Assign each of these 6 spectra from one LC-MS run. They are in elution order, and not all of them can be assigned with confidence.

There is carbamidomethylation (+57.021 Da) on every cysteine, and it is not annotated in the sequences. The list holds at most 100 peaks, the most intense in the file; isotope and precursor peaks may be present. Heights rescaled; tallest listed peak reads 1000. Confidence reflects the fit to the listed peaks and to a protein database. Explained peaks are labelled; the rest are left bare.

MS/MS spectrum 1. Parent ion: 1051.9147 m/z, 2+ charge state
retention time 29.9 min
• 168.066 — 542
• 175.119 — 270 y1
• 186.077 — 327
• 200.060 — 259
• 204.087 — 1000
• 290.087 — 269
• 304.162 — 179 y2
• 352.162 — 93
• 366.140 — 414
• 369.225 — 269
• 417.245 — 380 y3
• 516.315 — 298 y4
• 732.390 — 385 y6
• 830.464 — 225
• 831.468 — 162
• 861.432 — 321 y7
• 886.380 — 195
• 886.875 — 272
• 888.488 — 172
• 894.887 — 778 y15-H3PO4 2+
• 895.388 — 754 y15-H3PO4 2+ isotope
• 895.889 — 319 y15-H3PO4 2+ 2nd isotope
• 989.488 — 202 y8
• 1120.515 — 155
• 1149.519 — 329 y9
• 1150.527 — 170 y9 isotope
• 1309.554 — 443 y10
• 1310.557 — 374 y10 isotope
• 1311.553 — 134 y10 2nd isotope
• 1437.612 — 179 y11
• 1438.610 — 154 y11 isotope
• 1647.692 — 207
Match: ESPGS[Phospho]QQCCQESEVLER
Chance of being right: 0.80
Other contenders: ES[Phospho]PGSQQCCQESEVLER [0.15]
These differ only in where the modification sits.

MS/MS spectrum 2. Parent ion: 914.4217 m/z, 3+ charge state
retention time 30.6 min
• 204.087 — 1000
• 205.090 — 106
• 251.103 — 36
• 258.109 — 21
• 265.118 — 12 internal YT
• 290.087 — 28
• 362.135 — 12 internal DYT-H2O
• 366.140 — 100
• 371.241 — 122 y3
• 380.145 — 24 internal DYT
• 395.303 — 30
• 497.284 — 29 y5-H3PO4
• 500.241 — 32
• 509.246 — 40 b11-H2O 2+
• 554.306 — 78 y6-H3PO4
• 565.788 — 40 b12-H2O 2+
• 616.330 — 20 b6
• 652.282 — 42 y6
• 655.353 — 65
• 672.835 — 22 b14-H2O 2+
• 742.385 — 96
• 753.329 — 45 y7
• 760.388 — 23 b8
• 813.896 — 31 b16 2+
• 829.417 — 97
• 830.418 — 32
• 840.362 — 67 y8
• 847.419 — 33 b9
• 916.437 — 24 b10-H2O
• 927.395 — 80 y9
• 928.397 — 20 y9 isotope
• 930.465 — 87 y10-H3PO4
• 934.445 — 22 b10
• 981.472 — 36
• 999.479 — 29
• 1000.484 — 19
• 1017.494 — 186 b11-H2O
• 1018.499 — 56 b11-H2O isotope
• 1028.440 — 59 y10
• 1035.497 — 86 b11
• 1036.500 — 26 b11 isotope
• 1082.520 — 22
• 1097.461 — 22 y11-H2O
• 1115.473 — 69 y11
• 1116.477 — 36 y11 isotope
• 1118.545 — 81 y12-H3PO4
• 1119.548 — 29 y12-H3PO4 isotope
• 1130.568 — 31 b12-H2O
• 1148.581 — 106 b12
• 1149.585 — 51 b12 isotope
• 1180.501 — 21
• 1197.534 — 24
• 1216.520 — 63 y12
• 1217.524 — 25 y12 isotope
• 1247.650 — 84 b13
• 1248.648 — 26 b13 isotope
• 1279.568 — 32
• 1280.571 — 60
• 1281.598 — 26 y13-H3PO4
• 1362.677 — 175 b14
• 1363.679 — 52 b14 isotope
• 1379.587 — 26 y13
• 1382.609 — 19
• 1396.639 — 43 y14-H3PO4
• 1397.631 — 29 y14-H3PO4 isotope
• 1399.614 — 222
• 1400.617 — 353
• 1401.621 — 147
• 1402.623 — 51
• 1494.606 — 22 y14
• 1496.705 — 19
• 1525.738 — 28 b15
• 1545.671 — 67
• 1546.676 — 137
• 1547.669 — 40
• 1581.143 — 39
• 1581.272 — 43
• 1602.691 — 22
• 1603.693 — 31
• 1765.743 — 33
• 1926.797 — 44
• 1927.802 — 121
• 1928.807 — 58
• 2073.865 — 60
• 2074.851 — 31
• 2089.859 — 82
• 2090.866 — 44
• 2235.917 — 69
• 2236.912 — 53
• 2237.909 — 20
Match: KVTGTEGSSSTLVDYTSTSSTGGS[Phospho]PVR
Chance of being right: 0.99
Error: -0.3 ppm

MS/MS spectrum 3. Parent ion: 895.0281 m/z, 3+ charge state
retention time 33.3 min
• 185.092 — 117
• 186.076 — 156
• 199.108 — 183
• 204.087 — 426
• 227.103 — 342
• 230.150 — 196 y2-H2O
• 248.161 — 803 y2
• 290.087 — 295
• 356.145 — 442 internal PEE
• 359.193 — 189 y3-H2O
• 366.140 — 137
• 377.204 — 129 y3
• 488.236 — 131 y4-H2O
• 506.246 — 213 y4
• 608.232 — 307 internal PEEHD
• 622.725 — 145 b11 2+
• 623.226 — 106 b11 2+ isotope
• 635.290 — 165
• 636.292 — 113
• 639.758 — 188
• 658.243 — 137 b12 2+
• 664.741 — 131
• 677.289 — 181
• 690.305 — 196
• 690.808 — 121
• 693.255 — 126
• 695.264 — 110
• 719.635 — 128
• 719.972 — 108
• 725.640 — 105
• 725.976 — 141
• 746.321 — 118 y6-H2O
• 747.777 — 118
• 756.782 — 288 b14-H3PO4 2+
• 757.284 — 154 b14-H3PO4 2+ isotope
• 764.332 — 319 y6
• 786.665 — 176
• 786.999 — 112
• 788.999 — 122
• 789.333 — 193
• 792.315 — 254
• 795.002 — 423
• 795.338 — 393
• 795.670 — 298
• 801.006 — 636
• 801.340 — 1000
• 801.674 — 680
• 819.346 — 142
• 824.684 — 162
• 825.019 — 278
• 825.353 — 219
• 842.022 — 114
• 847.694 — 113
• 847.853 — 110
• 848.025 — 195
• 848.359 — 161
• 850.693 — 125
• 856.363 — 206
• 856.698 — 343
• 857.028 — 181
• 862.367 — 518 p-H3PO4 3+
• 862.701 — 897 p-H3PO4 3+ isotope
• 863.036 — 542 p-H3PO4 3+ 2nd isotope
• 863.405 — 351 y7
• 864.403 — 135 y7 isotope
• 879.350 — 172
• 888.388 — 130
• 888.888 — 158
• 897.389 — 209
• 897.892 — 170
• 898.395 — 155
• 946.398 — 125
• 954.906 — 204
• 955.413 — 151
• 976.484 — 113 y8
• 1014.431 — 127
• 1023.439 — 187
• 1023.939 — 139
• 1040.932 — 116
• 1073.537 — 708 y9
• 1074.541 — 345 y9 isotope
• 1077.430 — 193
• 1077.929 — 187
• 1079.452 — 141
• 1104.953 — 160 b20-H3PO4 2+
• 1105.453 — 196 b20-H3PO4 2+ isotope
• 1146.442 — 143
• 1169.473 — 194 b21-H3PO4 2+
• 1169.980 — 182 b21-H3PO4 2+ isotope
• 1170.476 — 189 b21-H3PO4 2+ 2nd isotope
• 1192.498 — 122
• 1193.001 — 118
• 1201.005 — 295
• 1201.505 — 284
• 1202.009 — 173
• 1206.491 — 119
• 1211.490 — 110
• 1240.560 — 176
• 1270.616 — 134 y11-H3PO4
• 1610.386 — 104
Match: AAPEEHDS[Phospho]PTEAS[Phospho]QPIVEEEETK
Chance of being right: 0.75
Other contenders: AAPEEHDS[Phospho]PT[Phospho]EASQPIVEEEETK [0.10]
These differ only in where the modification sits.

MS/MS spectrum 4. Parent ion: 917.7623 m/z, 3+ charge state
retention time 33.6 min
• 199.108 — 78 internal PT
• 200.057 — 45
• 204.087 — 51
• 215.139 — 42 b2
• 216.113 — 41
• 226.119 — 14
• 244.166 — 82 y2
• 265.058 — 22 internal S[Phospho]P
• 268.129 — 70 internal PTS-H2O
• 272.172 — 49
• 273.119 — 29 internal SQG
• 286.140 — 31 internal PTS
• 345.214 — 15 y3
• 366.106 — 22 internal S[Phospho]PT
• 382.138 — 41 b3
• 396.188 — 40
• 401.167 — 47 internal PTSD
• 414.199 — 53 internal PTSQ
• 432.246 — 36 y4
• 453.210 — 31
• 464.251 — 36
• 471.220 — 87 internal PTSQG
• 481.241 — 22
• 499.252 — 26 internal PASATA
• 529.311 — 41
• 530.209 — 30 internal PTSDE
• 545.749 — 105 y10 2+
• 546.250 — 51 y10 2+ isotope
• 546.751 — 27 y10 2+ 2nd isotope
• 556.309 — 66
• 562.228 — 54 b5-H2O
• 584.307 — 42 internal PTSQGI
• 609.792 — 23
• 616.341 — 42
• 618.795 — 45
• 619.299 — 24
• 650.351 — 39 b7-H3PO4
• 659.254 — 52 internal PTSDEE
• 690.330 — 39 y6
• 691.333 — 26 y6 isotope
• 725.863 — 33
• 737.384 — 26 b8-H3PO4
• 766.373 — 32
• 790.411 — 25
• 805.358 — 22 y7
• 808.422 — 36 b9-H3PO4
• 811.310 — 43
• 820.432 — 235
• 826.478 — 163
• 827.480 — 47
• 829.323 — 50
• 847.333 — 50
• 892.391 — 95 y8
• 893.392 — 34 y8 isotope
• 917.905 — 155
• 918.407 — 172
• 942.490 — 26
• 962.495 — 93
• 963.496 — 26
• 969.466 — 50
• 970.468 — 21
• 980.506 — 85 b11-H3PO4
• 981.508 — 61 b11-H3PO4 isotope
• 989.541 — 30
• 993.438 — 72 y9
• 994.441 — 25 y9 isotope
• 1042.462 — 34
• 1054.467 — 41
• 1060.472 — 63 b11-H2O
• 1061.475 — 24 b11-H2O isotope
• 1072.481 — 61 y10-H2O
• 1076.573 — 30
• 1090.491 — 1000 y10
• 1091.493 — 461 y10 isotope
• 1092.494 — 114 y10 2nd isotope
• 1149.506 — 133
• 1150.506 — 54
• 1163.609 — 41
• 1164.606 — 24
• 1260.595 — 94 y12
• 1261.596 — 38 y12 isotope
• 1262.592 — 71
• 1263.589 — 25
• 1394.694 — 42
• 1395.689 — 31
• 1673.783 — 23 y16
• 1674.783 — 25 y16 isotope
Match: TLS[Phospho]PTPASATAPTSQGIPTSDEESTPK
Chance of being right: 0.95
Error: +4.2 ppm

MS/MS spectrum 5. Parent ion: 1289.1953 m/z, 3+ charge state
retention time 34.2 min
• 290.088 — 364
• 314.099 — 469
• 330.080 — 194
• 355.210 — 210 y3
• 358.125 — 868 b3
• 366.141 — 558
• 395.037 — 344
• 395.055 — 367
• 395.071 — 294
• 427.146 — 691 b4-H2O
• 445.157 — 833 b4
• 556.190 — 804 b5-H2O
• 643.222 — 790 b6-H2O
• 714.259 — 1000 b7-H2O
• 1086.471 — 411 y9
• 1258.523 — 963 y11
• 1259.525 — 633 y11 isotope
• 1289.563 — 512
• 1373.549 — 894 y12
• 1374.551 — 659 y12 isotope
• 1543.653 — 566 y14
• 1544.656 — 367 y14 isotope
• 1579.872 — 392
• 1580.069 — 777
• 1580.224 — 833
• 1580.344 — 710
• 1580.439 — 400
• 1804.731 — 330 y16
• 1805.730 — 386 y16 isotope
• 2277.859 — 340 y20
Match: [Acetyl]-AEDSESAASQQSLELDDQDTCGIDGDNEEETEHAK
Chance of being right: 0.90
Error: +3.3 ppm

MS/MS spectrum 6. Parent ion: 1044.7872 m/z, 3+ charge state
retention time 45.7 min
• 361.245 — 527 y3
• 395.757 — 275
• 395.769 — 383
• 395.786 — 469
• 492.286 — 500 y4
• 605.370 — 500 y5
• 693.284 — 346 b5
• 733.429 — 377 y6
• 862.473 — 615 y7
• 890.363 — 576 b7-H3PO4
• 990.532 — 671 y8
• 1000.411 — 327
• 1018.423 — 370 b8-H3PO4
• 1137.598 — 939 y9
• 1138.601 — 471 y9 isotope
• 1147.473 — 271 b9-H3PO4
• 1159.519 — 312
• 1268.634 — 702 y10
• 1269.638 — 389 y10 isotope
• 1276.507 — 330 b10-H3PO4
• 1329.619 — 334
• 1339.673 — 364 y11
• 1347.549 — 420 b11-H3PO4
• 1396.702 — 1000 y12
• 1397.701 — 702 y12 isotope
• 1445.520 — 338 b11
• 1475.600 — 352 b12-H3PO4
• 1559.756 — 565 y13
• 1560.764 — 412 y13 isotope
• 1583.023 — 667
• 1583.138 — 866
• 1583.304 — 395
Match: ERYEDS[Phospho]QQEEAQYGAMFQEQLMTLK
Chance of being right: 0.99
Error: +4.6 ppm

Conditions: Sample source (organism): Homo sapiens. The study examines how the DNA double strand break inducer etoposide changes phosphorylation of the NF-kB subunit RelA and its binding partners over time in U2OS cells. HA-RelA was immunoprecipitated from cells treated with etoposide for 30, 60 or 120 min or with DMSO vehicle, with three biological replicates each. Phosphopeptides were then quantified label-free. Enzyme used for proteolysis: trypsin. Spectra from Q Exactive HF, fragmentation method HCD.